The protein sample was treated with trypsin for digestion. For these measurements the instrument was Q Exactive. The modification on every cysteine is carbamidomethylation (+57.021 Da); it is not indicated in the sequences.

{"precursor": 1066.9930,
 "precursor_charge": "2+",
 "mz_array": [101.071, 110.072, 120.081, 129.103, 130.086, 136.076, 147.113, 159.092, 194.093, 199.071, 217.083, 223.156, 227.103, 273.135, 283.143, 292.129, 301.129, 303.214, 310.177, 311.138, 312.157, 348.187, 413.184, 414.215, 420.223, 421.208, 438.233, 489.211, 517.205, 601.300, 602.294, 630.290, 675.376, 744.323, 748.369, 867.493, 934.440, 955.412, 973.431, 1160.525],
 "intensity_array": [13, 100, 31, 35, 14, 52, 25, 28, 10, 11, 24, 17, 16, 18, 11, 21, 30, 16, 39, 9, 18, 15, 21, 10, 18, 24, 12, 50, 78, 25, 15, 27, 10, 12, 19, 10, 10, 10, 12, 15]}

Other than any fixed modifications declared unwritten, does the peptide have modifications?
Negative.

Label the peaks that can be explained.
y1 = 147.11 | y2 = 310.18 | y3 = 438.23 | y4 = 601.30 | y5 = 748.37 | y6 = 934.44 | y8 = 1160.53 | b2 = 217.08 | b4 = 517.21 | b5 = 630.29 | b6 = 744.32 | b8 = 973.43 | y1-H2O = 129.10 | y1-NH3 = 130.09 | y3-H2O = 420.22 | y3-NH3 = 421.21 | b2-H2O = 199.07 | b8-H2O = 955.41 | a4 = 489.21 | a5 = 602.29 | internal PE = 227.10 | internal YH-CO = 273.14 | internal FY-CO = 283.14 | internal YQ = 292.13 | internal YH = 301.13 | internal FY = 311.14 | internal PEW = 413.18 | internal YHI = 414.22 | imm. Q = 101.07 | imm. H = 110.07 | imm. F = 120.08 | imm. Y = 136.08 | imm. W = 159.09

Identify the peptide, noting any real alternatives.
TDYHINQTPEWFYQYK, probability 0.99

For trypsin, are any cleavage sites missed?
Count: 0.

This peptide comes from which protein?
3-hydroxyanthranilate 3,4-dioxygenase (bna1, Q7SDX3), residues 45 to 60.